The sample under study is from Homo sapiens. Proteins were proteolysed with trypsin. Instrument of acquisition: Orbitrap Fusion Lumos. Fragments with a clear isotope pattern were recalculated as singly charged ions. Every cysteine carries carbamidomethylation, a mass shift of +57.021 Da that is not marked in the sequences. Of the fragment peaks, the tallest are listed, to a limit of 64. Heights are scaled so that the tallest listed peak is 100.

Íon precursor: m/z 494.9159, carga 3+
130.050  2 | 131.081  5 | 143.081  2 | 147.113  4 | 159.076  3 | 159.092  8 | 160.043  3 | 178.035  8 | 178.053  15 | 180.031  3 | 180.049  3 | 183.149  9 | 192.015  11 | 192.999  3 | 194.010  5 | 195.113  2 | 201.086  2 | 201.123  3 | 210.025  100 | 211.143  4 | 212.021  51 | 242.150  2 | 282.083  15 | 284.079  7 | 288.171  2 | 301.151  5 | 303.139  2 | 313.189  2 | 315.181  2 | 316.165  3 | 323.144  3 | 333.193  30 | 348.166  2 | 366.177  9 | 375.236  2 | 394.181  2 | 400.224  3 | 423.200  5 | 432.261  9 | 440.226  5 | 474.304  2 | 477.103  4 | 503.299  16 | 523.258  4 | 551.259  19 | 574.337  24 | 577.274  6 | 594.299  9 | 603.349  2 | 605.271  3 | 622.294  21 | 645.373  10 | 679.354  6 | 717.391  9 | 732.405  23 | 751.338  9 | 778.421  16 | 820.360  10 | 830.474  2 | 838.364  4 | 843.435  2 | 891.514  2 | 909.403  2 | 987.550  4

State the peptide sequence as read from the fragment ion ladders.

The precursor's neutral mass is 1481.726 Da, given m/z 494.9159 and charge 3+.

y-ion series, C-terminus onward, starting at 19.018 (water plus a proton):
y1 147.113: +128.095 = K
y2 333.193: +186.080 = W
y3 432.261: +99.068 = V
y4 503.299: +71.038 = A
y5 574.337: +71.038 = A
y6 645.373: +71.036 = A
y7 732.405: +87.032 = S
MH+ - last y ion: 750.33 = an open gap

b-ion ladder, read starting at the N-terminus, from a single proton (1.007):
b? 366.177: +365.170 = an open gap
b? 423.200: +57.023 = G
b? 551.259: +128.059 = Q
b? 622.294: +71.035 = A
b? 751.338: +129.044 = E
b? 838.364: +87.026 = S
b? 909.403: +71.039 = A

Partial sequence: (365.170 Da)GQAESAAAVWK.

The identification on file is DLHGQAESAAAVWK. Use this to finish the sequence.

The gap of 365.170 is DLH, calculated 365.170.
Whole peptide: calculated 1481.726 Da, measured 1481.726.

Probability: 0.99
Peak assignments: 147.113 (y1) | 159.092 (immonium W) | 201.123 (a2) | 242.150 (internal AAV) | 301.151 (internal SAAA) | 303.139 (b6-NH3 2+) | 313.189 (internal AAAV) | 315.181 (y2-H2O) | 316.165 (y2-NH3) | 333.193 (y2) | 348.166 (b3-H2O) | 366.177 (b3) | 394.181 (internal HGQA) | 423.200 (b4) | 432.261 (y3) | 503.299 (y4) | 551.259 (b5) | 574.337 (y5) | 594.299 (a6) | 605.271 (b6-NH3) | 622.294 (b6) | 645.373 (y6) | 732.405 (y7) | 751.338 (b7) | 820.360 (b8-H2O) | 838.364 (b8) | 843.435 (y8-H2O) | 909.403 (b9)